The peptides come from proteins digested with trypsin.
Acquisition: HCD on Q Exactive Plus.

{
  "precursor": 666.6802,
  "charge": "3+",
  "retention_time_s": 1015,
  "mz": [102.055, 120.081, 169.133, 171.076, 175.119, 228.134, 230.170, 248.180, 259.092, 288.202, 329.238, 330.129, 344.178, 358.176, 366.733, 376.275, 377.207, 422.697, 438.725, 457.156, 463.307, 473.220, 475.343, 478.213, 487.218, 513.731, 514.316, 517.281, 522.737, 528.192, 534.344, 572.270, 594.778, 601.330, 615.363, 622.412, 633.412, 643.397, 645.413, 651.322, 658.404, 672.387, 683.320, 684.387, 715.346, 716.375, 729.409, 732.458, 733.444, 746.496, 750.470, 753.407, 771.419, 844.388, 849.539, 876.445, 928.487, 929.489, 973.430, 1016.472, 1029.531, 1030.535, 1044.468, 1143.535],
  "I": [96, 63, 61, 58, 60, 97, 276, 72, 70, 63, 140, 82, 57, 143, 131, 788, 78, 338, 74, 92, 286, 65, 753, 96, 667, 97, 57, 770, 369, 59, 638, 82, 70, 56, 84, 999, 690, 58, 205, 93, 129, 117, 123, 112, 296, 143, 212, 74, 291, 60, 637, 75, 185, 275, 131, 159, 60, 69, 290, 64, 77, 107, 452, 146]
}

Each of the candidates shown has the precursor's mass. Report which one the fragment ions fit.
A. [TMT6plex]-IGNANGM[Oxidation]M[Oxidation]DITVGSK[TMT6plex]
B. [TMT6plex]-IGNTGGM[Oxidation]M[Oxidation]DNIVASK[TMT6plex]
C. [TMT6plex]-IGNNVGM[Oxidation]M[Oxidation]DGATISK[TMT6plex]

B, that is, [TMT6plex]-IGNTGGM[Oxidation]M[Oxidation]DNIVASK[TMT6plex].

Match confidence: 99%
Labelled peaks: 376.275 = y1 | 463.307 = y2 | 534.344 = y3 | 633.412 = y4 | 746.496 = y5 | 514.316 = b3 | 615.363 = b4 | 672.387 = b5 | 729.409 = b6 | 876.445 = b7 | 230.170 = tag ion